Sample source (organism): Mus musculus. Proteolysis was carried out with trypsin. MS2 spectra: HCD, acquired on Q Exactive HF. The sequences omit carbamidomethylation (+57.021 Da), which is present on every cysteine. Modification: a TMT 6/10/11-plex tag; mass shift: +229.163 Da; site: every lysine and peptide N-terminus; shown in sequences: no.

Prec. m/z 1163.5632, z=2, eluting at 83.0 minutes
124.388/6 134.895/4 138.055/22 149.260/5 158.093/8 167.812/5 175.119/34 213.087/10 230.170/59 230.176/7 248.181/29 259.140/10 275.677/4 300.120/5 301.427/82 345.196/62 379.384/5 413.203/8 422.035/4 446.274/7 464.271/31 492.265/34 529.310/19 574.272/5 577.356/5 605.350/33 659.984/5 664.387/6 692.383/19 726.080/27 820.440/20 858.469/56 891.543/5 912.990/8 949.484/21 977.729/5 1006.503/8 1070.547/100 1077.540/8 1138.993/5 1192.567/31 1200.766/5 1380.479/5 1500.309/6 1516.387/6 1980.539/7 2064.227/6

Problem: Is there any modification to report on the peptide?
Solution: Yes, this peptide has oxidation on M15.

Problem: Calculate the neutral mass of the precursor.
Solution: 2325.112 Da, the result of (m/z minus 1.00728) times 2.

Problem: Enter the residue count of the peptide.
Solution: 19 residues.

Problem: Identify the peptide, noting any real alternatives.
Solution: DFLSQEGADPDSIEM[+15.9949]VATR - very high, 99%

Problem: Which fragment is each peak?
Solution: 175.119 y1 | 446.274 y4 | 345.196 b1 | 492.265 b2 | 605.350 b3 | 692.383 b4 | 820.440 b5 | 949.484 b6 | 1006.503 b7 | 1077.540 b8 | 1192.567 b9 | 158.093 y1-NH3 | 259.140 y2-NH3 | 529.310 y5-CH4SO | 858.469 y8-CH4SO | 1070.547 y10-CH4SO | 464.271 a2 | 577.356 a3 | 664.387 a4 | 300.120 internal PDS | 413.203 internal PDSI | 230.170 tag ion